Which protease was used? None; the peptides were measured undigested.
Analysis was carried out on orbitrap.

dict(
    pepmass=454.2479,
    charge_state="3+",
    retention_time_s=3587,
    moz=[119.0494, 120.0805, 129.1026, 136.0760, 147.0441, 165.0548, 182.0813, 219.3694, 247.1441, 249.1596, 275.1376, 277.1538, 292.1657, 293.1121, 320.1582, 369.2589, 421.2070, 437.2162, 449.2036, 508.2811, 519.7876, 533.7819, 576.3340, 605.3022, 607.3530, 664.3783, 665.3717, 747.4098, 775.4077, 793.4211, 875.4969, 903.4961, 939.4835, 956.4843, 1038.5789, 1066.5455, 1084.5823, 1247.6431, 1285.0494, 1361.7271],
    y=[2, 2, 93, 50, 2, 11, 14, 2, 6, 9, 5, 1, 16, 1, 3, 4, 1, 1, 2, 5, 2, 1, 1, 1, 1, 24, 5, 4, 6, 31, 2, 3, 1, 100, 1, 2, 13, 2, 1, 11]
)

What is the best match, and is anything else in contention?
#1 IYKYEGVRGLY (confident)

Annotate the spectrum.
y(1) (182.0813); y(5) (607.3530); y(6) (664.3783); y(7) (793.4211); y(8) (956.4843); y(9) (1084.5823); y(10) (1247.6431); b(2) (277.1538); b(9)++ (533.7819); y(7)-H2O (775.4077); a(2) (249.1596); internal YK (292.1657); internal YE (293.1121); internal KYE (421.2070); internal YEGV (449.2036); imm. Y (136.0760)

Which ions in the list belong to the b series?
b2 and b9.

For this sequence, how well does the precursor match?
Computed m/z 454.2468, giving +2.3 ppm error.

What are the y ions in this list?
y1, y5, y6, y7, y8, y9 and y10.